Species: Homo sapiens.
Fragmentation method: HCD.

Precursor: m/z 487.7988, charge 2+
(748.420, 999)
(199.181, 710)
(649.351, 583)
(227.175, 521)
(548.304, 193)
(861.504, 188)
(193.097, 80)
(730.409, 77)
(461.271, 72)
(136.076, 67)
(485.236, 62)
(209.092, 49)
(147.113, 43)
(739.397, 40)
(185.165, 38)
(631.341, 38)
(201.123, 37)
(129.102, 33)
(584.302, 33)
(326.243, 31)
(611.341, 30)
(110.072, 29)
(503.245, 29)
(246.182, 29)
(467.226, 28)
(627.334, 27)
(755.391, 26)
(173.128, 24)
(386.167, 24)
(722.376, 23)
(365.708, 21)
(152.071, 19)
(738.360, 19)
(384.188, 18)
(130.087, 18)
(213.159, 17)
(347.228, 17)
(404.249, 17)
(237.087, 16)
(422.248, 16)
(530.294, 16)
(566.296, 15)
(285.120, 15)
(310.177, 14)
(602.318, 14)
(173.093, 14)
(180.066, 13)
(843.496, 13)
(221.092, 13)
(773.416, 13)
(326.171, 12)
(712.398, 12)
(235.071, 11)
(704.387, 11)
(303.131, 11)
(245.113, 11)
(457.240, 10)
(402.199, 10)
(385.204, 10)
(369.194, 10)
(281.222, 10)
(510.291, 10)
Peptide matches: {"ILVTSGGTVK": "secure, 99%"}
PTMs: none; Molecular formula: C43H79N11O14; Calculated monoisotopic mass: 973.5808 Da; Mass error: +2.3 ppm; Protein's organism: Homo sapiens; Precursor neutral mass: 973.583 Da; Residues the ladder does not order: none
Assigned peaks: [(129.102, "y1-H2O"), (130.087, "y1-NH3"), (147.113, "y1"), (173.128, "int. VT-CO"), (185.165, "int. LV-CO"), (199.181, "a2"), (201.123, "int. VT"), (213.159, "int. LV"), (227.175, "b2"), (246.182, "y2"), (303.131, "int. TSGG"), (326.243, "b3"), (347.228, "y3"), (365.708, "y8-H2O++"), (404.249, "y4"), (422.248, "y9-H2O++"), (461.271, "y5"), (530.294, "y6-H2O"), (548.304, "y6"), (631.341, "y7-H2O"), (649.351, "y7"), (730.409, "y8-H2O"), (748.420, "y8"), (843.496, "y9-H2O"), (861.504, "y9")]